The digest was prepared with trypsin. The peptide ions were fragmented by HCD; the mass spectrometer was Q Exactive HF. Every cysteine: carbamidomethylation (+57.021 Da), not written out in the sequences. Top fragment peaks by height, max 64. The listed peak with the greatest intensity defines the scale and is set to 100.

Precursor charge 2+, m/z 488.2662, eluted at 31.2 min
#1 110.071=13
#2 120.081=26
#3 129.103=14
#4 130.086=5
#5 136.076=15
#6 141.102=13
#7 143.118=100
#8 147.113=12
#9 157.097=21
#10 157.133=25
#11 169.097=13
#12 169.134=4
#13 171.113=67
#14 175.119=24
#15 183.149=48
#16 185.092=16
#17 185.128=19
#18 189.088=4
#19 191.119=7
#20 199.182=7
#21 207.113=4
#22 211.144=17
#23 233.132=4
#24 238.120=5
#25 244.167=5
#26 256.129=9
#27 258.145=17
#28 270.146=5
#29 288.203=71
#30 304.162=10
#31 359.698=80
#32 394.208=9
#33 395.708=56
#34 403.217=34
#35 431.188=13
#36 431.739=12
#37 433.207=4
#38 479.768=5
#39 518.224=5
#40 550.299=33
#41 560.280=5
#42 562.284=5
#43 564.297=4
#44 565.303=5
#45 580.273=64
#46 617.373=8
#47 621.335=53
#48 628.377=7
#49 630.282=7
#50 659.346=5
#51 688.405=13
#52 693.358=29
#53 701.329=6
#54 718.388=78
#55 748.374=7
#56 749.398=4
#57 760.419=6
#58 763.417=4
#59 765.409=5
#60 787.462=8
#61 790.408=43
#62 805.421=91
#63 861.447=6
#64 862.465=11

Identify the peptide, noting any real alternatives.
AVSPAFDLR
Match probability: 99%

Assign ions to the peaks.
{"y(1)": 175.119, "y(2)": 288.203, "y(4)": 550.299, "y(5)": 621.335, "y(6)": 718.388, "y(6)++": 359.698, "y(7)": 805.421, "y(7)++": 403.217, "b(2)": 171.113, "b(3)": 258.145, "y(7)-H2O++": 394.208, "a(2)": 143.118, "int(PA-CO)": 141.102, "int(SP-CO)": 157.097, "int(PA)": 169.097, "int(SP)": 185.092, "int(SPA-H2O)": 238.120, "int(SPA)": 256.129, "immonium F": 120.081}

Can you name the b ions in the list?
b2 and b3.

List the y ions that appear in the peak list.
y1, y2, y4, y5, y6 and y7.